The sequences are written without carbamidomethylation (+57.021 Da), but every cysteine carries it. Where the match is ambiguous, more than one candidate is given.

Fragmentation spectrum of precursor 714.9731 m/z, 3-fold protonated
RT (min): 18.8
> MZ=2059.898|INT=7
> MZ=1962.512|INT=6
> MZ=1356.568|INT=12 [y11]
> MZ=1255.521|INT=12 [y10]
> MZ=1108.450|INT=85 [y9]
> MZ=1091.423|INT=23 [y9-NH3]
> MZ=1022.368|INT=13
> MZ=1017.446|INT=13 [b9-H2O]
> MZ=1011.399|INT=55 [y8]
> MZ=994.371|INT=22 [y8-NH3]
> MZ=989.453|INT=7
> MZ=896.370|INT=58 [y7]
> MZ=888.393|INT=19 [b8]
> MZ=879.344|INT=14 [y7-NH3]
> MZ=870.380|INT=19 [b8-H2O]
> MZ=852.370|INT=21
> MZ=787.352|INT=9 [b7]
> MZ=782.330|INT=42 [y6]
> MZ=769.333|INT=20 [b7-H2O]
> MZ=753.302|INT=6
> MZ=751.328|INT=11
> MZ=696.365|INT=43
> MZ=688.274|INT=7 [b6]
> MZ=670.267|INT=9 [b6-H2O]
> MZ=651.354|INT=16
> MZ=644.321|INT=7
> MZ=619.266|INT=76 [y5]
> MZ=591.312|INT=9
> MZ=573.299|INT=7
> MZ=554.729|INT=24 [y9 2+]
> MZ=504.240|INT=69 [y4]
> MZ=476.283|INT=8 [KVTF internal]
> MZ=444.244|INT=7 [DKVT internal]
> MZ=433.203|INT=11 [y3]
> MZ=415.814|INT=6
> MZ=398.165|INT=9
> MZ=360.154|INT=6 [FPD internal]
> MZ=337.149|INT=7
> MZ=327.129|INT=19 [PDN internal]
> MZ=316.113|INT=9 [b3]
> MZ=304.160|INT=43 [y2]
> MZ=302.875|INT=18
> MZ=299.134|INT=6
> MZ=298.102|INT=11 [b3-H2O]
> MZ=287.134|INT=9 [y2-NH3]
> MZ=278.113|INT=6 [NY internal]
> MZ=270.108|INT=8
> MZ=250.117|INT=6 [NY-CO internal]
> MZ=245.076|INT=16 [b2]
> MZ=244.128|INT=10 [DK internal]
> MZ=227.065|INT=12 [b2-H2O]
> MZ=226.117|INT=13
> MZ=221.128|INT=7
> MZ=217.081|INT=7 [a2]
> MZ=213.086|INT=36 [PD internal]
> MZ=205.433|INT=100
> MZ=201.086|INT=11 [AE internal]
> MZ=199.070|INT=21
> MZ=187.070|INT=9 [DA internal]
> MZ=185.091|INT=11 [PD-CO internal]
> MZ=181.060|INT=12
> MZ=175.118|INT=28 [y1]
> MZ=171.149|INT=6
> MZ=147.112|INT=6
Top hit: EDAEDKVTFPDNYDAEER 99%
Modified residues: none
Chemical formula: C90H131N23O38
Monoisotopic mass: 2141.9025 Da
Backbone bonds with an ion: 14 of 17
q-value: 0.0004
Organism: Mus musculus
Order not fixed by the main ion series: E1-D2, E4-K6

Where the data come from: Sample: Mus musculus. Sample details: treatment: anti-DBT antibody pull-down. Protease used: trypsin. Instrument: Q Exactive, HCD.